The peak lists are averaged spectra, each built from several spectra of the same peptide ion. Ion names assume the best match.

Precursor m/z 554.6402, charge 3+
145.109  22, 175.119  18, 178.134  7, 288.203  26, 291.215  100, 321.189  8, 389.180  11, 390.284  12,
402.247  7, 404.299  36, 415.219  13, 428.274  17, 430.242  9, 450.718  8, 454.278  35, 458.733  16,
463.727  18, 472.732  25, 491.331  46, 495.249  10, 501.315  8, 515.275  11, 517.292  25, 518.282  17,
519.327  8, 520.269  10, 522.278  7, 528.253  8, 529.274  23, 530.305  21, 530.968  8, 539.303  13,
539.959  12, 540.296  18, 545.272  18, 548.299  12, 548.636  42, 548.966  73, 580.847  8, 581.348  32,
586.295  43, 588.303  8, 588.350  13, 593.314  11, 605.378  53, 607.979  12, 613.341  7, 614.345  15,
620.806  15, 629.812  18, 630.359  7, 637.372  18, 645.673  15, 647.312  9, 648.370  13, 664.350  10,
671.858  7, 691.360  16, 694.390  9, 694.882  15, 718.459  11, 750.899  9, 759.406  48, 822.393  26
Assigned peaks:
- y1, 291.22
- y2, 404.30
- y3, 491.33
- y4, 605.38
- y5, 718.46
- y10 2+, 637.37
- y11 2+, 694.88
- b2, 389.18
- b7 2+, 472.73
- b8 2+, 529.27
- b9 2+, 586.30
- b10 2+, 629.81
- y4-NH3, 588.35
- b3-NH3, 528.25
- b7-H2O 2+, 463.73
- b8-H2O 2+, 520.27
- b10-H2O 2+, 620.81
- prec-H2O 3+, 548.64
- prec-NH3 3+, 548.97
- whole tag, 145.11
Candidate sequences:
1. (+144.10)-EDRPNTSLNSLK(+144.10) (0.99)
Mods: an iTRAQ 4-plex tag on the N-terminus and an iTRAQ 4-plex tag on K12 | Formula: C64[13C]6H120N20[15N]2O24 | Calculated mass: 1660.8988 Da | Explained intensity: 49%

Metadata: Taxonomy: Plasmodium falciparum. The fragmentation method was HCD.